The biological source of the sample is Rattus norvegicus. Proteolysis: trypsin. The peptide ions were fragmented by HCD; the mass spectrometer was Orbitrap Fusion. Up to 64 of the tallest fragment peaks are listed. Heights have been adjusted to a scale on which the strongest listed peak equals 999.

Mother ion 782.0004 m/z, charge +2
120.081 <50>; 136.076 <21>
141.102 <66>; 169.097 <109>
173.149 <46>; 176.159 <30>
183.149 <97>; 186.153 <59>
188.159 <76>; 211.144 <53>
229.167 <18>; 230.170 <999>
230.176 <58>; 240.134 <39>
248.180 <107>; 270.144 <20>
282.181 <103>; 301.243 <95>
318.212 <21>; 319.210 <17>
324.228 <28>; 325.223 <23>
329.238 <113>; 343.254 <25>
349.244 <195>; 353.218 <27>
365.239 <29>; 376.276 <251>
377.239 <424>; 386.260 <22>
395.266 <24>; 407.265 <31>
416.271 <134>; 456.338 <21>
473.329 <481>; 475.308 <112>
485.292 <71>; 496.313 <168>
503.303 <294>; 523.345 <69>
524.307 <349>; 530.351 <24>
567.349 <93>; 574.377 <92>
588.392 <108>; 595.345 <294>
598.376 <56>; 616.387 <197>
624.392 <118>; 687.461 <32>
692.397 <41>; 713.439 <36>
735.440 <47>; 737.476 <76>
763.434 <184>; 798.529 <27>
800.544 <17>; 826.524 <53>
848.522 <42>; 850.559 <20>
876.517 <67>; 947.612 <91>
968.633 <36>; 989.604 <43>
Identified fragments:
120.081 imm. F
230.170 cleaved tag
301.243 a1
324.228 internal LPI
329.238 b1
376.276 y1
416.271 b2
475.308 a3
485.292 b3-H2O
503.303 b3
523.345 y2
588.392 a4
598.376 b4-H2O
616.387 b4
624.392 y3
713.439 b5
737.476 y4
798.529 a6
826.524 b6
850.559 y5
947.612 y6
Proposed peptides:
- [TMT6plex]-VSSLPIITFK[TMT6plex]	almost certain
Error: +0.9 ppm
Matched intensity: 44%
Cleavages seen: 9 of 9
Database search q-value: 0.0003
From protein: Cathepsin D (Ctsd, P24268)
Position in protein: 327-336
Another precursor seems to contribute: [TMT6plex]-FFAPAILTPK[TMT6plex] (2+, m/z 781.99): y2 473.329, b2 524.307, y3 574.377, b3 595.345, y4 687.461, b4 692.397, b5 763.434, y5 800.544, b6 876.517, y7 968.633, b7 989.604